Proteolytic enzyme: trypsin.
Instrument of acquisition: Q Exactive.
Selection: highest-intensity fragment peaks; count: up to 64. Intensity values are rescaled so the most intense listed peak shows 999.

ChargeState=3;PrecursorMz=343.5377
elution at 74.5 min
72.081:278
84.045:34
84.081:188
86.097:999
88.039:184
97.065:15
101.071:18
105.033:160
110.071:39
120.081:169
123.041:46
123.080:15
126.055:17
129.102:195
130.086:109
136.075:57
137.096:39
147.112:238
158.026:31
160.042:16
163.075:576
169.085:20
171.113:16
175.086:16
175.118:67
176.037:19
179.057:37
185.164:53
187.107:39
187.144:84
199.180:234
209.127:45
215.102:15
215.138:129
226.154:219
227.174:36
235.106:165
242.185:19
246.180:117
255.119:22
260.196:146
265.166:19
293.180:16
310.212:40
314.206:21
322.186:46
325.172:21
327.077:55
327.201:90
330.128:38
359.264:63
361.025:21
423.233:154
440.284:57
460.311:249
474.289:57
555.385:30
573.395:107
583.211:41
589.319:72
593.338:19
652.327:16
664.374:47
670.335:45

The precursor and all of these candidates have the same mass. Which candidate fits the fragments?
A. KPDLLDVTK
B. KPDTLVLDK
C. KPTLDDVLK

Candidate C, KPTLDDVLK. Matched b and y ions: 2 for A, 3 for B and 9 for C.

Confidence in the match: confident, 99%
Fragment annotation: 147.112 (y1), 260.196 (y2), 359.264 (y3), 474.289 (y4), 589.319 (y5), 226.154 (b2), 327.201 (b3), 440.284 (b4), 670.335 (b6), 129.102 (y1-H2O), 130.086 (y1-NH3), 242.185 (y2-H2O), 209.127 (b2-NH3), 652.327 (b6-H2O), 330.128 (DDV internal), 72.081 (imm V), 84.081 (imm K-NH3), 86.097 (imm L/I), 88.039 (imm D)